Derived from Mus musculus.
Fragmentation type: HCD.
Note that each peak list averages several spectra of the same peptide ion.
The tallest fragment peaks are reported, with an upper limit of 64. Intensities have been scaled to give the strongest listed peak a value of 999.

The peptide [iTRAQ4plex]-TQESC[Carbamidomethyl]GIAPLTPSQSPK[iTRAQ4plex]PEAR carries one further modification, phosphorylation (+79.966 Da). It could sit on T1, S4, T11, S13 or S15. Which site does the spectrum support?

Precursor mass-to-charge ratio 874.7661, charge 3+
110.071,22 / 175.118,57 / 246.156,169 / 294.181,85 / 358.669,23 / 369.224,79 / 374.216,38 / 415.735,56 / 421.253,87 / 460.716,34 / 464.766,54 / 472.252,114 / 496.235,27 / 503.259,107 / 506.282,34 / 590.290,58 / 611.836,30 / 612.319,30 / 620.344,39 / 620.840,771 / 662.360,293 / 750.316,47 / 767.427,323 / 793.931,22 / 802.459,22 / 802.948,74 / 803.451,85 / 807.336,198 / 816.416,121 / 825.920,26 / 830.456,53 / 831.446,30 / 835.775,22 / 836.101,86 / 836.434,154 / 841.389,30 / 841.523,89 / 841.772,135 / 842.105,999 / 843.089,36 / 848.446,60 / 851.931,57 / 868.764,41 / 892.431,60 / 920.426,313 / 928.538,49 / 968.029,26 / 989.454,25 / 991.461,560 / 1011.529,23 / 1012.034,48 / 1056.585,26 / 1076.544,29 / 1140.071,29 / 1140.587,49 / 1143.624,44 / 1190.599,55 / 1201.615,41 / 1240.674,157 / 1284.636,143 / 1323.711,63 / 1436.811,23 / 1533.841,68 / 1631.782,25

The ions y10++ at 620.840, y9+ at 1143.624 and y10+ at 1240.674 fit T11 and not S13. There is a fit between y7++ at 464.766, y10++ at 620.840 and y10+ at 1240.674 and T11, and none between y7++ at 464.766, y10++ at 620.840 and y10+ at 1240.674 and S15. T11 accounts for b6+ at 807.336, b7+ at 920.426 and b8+ at 991.461, which S4 cannot do. The modification sits at T11, so the peptide is [iTRAQ4plex]-TQESC[Carbamidomethyl]GIAPLT[Phospho]PSQSPK[iTRAQ4plex]PEAR.

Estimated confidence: 99%
Fragment annotation:
842.105 → p-H3PO4+++
620.840 → y10++
991.461 → b8+
767.427 → y13-H3PO4++
920.426 → b7+
662.360 → y11-H3PO4++
807.336 → b6+
246.156 → b1+
1240.674 → y10+
1284.636 → b11-H3PO4+
816.416 → y13++
472.252 → y4+
503.259 → b3+
421.253 → y6++
803.451 → y14-H3PO4++ isotope
802.948 → y14-H3PO4++
1533.841 → y13-H3PO4+
1323.711 → y11-H3PO4+
892.431 → a7+
590.290 → b4+
175.118 → y1+
851.931 → y14++
464.766 → y7++
1140.587 → b19-H3PO4++ isotope
928.538 → y7+
1012.034 → y18-H3PO4++ isotope
750.316 → b5+
1143.624 → y9+
1201.615 → b10+
868.764 → p-H2O+++
374.216 → b2+
612.319 → y10-NH3++
611.836 → y10-H2O++
1140.071 → b19-H3PO4++
1056.585 → y8+
968.029 → y17-H3PO4++
1011.529 → y18-H3PO4++
1436.811 → y12-H3PO4+